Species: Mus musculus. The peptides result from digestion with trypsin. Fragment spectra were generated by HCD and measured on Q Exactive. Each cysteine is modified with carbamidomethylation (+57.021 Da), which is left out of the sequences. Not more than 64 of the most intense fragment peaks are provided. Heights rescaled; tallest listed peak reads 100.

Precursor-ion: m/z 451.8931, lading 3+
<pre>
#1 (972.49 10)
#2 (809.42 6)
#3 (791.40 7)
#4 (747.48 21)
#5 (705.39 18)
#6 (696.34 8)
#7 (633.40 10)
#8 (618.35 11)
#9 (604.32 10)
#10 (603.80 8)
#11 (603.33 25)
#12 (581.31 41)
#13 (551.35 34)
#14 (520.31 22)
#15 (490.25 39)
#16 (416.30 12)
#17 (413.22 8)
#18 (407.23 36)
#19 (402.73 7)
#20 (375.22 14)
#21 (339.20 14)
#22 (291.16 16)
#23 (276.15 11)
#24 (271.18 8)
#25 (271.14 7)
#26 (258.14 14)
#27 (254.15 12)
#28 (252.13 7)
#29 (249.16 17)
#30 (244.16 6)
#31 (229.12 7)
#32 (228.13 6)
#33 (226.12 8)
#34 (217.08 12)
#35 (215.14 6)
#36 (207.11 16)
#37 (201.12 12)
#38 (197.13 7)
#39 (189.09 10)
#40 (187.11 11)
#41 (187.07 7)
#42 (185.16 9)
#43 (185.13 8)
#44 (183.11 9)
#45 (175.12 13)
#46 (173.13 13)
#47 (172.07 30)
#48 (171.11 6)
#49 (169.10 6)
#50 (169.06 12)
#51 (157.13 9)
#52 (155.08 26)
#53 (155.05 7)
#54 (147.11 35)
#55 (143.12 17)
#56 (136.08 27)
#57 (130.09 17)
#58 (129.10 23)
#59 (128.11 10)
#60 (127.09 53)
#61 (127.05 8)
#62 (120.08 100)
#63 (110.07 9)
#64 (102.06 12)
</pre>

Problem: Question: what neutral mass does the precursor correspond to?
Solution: Applying (m/z − 1.00728) × 3 yields 1352.657 Da.

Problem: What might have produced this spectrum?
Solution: {"FSEADVSSDLRK": "secure"}

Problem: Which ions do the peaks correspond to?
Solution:
120.08,F immonium
147.11,y1
129.10,y1-H2O
705.39,y6
130.09,y1-NH3
207.11,a2
416.30,y3
102.06,E immonium
618.35,y5
603.80,y11²⁺
402.73,y7²⁺

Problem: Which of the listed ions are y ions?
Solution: y1, y3, y5, y6, y7 and y11.